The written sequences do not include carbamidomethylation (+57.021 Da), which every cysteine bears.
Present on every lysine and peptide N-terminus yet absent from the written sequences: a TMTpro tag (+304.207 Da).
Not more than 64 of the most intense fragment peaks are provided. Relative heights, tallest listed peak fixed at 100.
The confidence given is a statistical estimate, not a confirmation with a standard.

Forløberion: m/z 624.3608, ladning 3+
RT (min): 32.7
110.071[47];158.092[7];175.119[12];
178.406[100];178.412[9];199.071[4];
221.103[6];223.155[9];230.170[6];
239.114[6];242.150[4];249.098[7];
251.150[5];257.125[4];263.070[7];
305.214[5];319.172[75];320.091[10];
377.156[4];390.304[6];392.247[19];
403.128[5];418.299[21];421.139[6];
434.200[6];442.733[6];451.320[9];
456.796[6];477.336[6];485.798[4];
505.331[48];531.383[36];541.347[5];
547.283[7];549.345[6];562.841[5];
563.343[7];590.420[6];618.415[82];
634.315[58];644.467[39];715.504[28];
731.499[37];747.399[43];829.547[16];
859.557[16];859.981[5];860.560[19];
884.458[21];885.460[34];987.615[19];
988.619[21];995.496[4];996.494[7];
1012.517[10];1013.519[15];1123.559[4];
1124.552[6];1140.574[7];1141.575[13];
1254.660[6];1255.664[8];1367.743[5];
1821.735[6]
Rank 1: SILIQQHISIDGSR
Certainty: 99%
Error: +0.5 ppm
Explained intensity: 56%
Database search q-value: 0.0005
Protein match: Structural maintenance of chromosomes protein 6 (SMC6, Q96SB8)
Protein positions: 139-152
Neutral mass: 1870.061 Da
Residues the ladder does not order: G12-S13
Fragment assignments: immonium H at 110.071, y1-NH3 at 158.092, y1 at 175.119, int HI-CO at 223.155, int IQ at 242.150, int HI at 251.150, int QQ at 257.125, intact tag at 305.214, y3 at 319.172, b1 at 392.247, y4 at 434.200, y8++ at 442.733, a2 at 477.336, b2 at 505.331, y5 at 547.283, b7++ at 562.841, b7++ isotope at 563.343, a3 at 590.420, b3 at 618.415, y6 at 634.315, b4 at 731.499, y7 at 747.399, b5 at 859.557, y8 at 884.458, b6 at 987.615, b6 isotope at 988.619, y9-NH3 at 995.496, y9 at 1012.517, y10-NH3 at 1123.559, y10 at 1140.574

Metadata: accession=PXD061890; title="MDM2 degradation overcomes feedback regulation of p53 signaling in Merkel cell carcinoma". Species sampled: Homo sapiens. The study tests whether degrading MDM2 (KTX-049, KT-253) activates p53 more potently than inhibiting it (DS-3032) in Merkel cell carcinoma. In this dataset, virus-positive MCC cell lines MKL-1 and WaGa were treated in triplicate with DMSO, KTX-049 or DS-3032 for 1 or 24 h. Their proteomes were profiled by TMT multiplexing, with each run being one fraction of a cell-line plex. The proteins underwent trypsin digestion. Spectra were recorded on Orbitrap Fusion Lumos using HCD fragmentation.